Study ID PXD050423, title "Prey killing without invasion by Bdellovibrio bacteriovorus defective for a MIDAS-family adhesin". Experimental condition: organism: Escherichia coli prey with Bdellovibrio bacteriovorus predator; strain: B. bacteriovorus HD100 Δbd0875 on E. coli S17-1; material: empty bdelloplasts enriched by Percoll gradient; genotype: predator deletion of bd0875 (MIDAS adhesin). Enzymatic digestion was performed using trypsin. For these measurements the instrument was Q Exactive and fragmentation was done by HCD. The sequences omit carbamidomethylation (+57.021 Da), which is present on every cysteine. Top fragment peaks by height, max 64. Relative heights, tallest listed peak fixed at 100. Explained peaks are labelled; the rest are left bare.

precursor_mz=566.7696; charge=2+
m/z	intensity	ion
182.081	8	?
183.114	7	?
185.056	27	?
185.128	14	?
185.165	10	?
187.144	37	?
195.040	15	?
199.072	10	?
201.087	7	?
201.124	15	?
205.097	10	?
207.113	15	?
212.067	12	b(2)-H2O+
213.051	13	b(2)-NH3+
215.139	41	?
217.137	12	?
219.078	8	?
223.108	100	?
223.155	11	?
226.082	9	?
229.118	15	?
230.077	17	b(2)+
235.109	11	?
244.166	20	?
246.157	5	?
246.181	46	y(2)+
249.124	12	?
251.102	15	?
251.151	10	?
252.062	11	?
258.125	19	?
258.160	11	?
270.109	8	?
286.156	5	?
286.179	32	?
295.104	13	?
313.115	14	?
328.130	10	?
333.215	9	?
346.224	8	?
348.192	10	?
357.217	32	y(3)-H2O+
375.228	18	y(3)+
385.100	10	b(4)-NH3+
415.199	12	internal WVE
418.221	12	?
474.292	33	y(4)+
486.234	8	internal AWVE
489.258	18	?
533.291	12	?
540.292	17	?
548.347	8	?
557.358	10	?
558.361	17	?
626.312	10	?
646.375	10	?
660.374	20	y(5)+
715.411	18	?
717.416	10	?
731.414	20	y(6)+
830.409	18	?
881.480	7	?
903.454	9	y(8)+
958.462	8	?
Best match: DNGDAWVEVK, 0.99
Monoisotopic mass: 1131.5197 Da; Precursor error: +4.4 ppm; Explained intensity: 24%; Bonds covered: 6 of 9; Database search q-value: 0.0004; Observed mass: 1131.525 Da; Termini: one end was not made by the enzyme